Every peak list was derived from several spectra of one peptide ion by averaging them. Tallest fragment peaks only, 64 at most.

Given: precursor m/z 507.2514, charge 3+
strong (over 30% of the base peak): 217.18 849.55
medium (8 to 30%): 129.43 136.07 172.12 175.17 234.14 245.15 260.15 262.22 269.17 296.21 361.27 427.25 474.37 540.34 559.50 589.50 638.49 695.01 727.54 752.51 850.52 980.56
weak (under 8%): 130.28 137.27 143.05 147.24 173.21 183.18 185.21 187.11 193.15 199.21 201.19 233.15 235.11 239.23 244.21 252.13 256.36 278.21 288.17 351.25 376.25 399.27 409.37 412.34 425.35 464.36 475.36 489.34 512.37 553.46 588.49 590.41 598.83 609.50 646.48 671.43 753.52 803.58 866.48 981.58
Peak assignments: {"136.07": "imm Y", "175.17": "y1", "217.18": "a2", "244.21": "y2-H2O", "245.15": "b2 or y2-NH3", "262.22": "y2", "361.27": "y3", "425.35": "y7++", "474.37": "y4", "475.36": "y4 13C", "512.37": "a5", "540.34": "b5", "559.50": "y9++", "589.50": "y5", "590.41": "y5 13C", "638.49": "y11++", "671.43": "b6", "695.01": "y12++", "752.51": "y6", "753.52": "y6 13C", "849.55": "y7", "850.52": "y7 13C", "980.56": "y8", "981.58": "y8 13C"}
Candidate: MLGTHMPYDLVSR, probability 0.99
Elemental formula: C66H106N18O19S2 | Monoisotopic mass: 1518.7323 Da | Stretches of unproven order: G3-T4

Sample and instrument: Taxon: Zea mays. These are HCD spectra. The fragment scans are low resolution (about ±0.5 m/z).